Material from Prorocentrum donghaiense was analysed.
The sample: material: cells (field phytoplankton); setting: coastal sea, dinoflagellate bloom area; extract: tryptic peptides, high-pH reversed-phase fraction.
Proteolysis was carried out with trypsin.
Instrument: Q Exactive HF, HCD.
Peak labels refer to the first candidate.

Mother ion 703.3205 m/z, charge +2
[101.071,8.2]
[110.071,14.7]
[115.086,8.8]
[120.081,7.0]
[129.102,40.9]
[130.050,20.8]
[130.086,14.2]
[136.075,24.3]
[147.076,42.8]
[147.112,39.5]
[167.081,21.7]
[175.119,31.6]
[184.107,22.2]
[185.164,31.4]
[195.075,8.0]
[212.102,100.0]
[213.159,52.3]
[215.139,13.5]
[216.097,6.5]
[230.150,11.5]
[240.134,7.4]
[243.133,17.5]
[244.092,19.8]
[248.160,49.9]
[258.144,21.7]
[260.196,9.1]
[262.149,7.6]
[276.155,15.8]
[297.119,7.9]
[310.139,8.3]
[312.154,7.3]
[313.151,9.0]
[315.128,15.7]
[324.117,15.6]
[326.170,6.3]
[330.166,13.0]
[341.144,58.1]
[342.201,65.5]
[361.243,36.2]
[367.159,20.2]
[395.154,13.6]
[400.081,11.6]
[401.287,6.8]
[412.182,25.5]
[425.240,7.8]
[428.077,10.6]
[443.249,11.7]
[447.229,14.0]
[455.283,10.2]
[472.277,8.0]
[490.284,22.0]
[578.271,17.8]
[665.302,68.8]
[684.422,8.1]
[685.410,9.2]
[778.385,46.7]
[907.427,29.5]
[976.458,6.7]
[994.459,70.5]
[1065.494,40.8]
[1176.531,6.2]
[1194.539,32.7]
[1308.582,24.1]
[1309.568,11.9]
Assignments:
mz,ion
175.119,y1
262.149,y2
447.229,y4
578.271,y5
665.302,y6
778.385,y7
907.427,y8
994.459,y9
1065.494,y10
1194.539,y11
1308.582,y12
212.102,b2
341.144,b3
412.182,b4
976.458,y9-H2O
1176.531,y11-H2O
195.075,b2-NH3
324.117,b3-NH3
395.154,b4-NH3
184.107,a2
313.151,a3
215.139,int(EI-CO)
216.097,int(NE-CO)
243.133,int(EI)
244.092,int(NE)
297.119,int(NEA-H2O)
312.154,int(SEI-H2O)
315.128,int(NEA)
330.166,int(SEI)
Rank 1: PNEASEISMANSR (0.99)
Elemental formula: C55H92N18O23S | Mass error: -2.8 ppm | Share of listed intensity explained: 52% | Bond coverage: 11 of 12 | Precursor neutral mass: 1404.626 Da | Termini: one end was not made by the enzyme | Order not shown by the fragments: A10-N11